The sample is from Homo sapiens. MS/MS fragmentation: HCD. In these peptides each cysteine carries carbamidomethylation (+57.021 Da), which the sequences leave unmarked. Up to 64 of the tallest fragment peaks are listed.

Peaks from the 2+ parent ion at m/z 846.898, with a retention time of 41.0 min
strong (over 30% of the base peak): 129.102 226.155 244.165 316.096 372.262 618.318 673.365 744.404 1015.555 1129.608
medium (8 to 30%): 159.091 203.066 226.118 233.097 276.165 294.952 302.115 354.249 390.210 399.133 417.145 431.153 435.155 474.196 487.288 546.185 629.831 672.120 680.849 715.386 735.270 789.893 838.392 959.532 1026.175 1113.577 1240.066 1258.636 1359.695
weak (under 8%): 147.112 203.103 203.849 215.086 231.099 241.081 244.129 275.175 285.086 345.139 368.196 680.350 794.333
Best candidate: N(+0.98)SMTENGLTAWDKPK, probability 0.99
PTMs: deamidation on N1; Chemical formula: C72H113N19O26S; Theoretical neutral mass: 1691.7825 Da; Taxon: Homo sapiens
Fragment annotation:
* 129.102 = y1-18
* 147.112 = y1
* 159.091 = Imm-W
* 203.066 = b2
* 203.103 = internal TE-28
* 215.086 = internal MT-18
* 226.155 = y2-18
* 231.099 = internal TE
* 233.097 = internal MT
* 244.129 = internal DK
* 244.165 = y2
* 302.115 = internal WD
* 316.096 = b3-18
* 345.139 = internal TEN
* 354.249 = y3-18
* 372.262 = y3
* 417.145 = b4-18
* 435.155 = b4
* 474.196 = internal TAWD
* 487.288 = y4
* 546.185 = b5-18
* 629.831 = y11^2+
* 673.365 = y5
* 680.350 = y12^2+
* 680.849 = y12^2+ iso1
* 735.270 = b7
* 744.404 = y6
* 838.392 = precursor-17^2+
* 1015.555 = y9
* 1129.608 = y10
* 1258.636 = y11
* 1359.695 = y12